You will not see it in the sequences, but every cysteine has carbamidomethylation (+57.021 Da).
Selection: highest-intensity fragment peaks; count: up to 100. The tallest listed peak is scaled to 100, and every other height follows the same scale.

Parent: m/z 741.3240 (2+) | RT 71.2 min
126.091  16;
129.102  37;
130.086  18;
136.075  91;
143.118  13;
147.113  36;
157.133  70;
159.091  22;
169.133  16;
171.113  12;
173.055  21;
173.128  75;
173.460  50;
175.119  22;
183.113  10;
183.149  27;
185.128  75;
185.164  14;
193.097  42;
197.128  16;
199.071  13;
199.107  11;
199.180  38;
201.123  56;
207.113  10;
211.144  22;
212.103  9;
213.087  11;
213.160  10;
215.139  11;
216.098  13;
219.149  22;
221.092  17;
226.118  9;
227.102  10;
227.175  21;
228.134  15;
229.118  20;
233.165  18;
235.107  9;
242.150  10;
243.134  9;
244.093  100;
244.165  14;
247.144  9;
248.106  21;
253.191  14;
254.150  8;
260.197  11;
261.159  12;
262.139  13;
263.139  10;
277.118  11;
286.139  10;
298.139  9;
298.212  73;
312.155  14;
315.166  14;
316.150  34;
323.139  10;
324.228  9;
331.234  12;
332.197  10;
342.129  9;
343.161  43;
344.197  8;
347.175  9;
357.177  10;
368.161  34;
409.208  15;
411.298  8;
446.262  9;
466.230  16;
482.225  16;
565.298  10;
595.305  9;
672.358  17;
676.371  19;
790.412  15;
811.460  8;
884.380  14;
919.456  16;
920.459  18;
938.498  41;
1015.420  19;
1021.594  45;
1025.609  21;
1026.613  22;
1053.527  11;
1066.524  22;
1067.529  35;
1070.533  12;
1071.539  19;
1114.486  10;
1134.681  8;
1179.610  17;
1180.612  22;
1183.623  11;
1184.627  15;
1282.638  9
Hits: {"GYFVMSDSWFDK": 0.99}
PTMs: none
Calculated monoisotopic mass: 1480.6333 Da
Error: +0.1 ppm
Share of listed intensity explained: 17%
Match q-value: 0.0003
Precursor neutral mass: 1480.633 Da
Order taken from the database: G1-Y2, S6-W9
Fragment matches:
136.075  Imm-Y
193.097  a2
129.102  y1-18
147.113  y1
368.161  b3
159.091  Imm-W
1015.420  y8
130.086  y1-17
221.092  b2
409.208  y3
884.380  y7
262.139  y2
1114.486  y9

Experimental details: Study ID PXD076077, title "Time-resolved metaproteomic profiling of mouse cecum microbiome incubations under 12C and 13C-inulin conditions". Digestion: trypsin. Fragment spectra were generated by HCD and measured on Orbitrap Fusion.